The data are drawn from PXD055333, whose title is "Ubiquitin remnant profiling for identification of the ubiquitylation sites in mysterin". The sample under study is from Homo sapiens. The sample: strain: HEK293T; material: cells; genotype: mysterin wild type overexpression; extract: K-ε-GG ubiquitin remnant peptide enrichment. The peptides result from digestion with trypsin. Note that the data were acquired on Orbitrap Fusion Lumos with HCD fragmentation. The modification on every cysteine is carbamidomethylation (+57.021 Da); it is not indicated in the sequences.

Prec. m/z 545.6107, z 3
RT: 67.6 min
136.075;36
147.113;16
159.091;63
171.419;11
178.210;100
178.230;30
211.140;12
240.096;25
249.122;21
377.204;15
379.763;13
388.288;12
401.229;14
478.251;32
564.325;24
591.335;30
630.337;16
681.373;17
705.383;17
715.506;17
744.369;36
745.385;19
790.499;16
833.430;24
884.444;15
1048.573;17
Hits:
* K(gg)WISDWNLTTEK (99%)
Mods: a diglycine remnant of ubiquitin on K1; Elemental formula: C74H111N19O23; Theoretical neutral mass: 1633.8100 Da; Mass error: +0.2 ppm; Matched intensity: 35%; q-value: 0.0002; Measured neutral mass: 1633.810 Da; Residues whose order the peaks leave open: K1-D5, T10-E11
Peak labels: y1 (147.11), imm(W) (159.09), y3 (377.20), a2 (401.23), y4 (478.25), y5 (591.34), y6 (705.38), b5 (744.37)